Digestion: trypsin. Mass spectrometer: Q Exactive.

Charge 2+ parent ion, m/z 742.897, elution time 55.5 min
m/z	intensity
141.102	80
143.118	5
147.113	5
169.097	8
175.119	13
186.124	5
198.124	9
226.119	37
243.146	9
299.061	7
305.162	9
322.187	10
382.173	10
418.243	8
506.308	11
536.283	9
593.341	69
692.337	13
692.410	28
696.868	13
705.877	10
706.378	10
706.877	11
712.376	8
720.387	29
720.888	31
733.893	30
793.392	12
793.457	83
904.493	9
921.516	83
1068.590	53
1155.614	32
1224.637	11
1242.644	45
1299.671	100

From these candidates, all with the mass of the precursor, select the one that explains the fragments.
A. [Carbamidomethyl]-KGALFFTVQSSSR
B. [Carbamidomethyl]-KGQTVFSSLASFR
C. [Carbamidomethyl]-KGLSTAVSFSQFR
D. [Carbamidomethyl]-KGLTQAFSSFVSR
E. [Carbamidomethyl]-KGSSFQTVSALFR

The answer is E. Match counts for b and y ions: 6 for A, 7 for B, 6 for C, 5 for D and 15 for E.

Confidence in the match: 0.90
Peak labels: y1 175.119, b1 186.124, b2-17 226.119, b2 243.146, y2-17 305.162, y2 322.187, y3-17 418.243, y4 506.308, y5 593.341, b6 692.337, y6 692.410, prec-18^2+ 733.893, b7 793.392, y7 793.457, y8-17 904.493, y8 921.516, y9 1068.590, y10 1155.614, y11-18 1224.637, y11 1242.644, y12 1299.671